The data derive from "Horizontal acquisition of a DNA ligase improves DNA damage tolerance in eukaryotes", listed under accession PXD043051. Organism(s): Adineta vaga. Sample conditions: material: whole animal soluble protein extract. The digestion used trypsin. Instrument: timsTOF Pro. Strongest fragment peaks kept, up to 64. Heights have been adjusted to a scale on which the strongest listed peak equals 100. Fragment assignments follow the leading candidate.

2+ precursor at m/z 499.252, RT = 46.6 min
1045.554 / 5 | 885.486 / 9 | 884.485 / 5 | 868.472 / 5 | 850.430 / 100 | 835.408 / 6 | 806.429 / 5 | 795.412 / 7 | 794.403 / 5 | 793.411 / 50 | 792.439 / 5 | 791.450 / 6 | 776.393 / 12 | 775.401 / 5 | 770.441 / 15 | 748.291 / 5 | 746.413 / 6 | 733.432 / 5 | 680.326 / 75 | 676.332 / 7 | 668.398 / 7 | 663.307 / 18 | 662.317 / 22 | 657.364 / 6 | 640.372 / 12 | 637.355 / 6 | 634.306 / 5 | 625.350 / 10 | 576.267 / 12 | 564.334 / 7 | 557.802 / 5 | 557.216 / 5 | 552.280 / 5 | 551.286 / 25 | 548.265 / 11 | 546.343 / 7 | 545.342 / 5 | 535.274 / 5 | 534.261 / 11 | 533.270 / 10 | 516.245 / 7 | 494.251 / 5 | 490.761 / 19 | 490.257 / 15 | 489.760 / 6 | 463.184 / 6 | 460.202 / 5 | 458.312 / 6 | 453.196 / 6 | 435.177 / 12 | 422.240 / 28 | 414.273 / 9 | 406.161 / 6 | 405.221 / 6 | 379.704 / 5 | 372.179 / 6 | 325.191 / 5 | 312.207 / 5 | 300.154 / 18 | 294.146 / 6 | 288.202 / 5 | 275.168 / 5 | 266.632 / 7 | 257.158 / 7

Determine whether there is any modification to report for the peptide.
No.

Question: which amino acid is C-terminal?
K (lysine).

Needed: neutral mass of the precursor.
Taking the proton mass 1.00728 off the m/z and then multiplying by 2 gives 996.489 Da.

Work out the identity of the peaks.
y3 +FQK at 422.240; y4 +E at 551.286; y5 +E at 680.326; y6 +L at 793.411; y7 +G at 850.430; b5 at 576.267; y4-H2O at 533.270; y4-NH3 at 534.261; y5-H2O at 662.317; y6-H2O at 775.401; int. GLE at 300.154; int. LEE at 372.179; int. EEF at 406.161

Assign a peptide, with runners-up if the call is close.
* FGLEEFQK 99%

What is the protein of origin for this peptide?
Prostamide/prostaglandin F synthase (BJG266_LOCUS45165, A0A815VGQ0, Adineta steineri), residues 78 to 85 (shared; other genes: 6).

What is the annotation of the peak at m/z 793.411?
The signal at m/z 793.411 corresponds to y6, namely the last 6 residues (LEEFQK), charge 1+.

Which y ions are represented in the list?
y3, y4, y5, y6 and y7.